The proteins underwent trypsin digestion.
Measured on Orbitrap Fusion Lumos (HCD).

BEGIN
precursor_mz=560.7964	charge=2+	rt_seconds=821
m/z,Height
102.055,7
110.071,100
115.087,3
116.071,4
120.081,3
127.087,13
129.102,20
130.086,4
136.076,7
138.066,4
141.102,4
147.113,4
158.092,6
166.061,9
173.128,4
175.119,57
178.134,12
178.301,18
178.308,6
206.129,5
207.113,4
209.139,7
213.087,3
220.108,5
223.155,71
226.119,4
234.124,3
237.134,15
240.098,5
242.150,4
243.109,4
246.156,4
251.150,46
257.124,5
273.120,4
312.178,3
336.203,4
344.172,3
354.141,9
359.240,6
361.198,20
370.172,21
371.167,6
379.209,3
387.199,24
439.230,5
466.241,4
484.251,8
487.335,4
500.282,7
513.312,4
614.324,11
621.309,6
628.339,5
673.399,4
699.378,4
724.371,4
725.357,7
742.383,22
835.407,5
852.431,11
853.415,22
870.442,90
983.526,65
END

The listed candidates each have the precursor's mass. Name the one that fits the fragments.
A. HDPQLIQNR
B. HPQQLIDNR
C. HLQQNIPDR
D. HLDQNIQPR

C; HLQQNIPDR. A count of matched b and y ions gives 2 for A, 2 for B, 10 for C and 5 for D.

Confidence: 0.99
Fragment assignments:
imm(H): 110.071
y1-NH3: 158.092
y1: 175.119
int. PD: 213.087
a2: 223.155
int. LQ: 242.150
int. QN: 243.109
b2: 251.150
int. QQ: 257.124
y2-NH3: 273.120
b3-H2O: 361.198
y3-NH3: 370.172
int. QQN: 371.167
b3: 379.209
y3: 387.199
int. LQQN: 484.251
y4: 500.282
y5: 614.324
b5: 621.309
y6-H2O: 724.371
y6-NH3: 725.357
y6: 742.383
y7-H2O: 852.431
y7-NH3: 853.415
y7: 870.442
y8: 983.526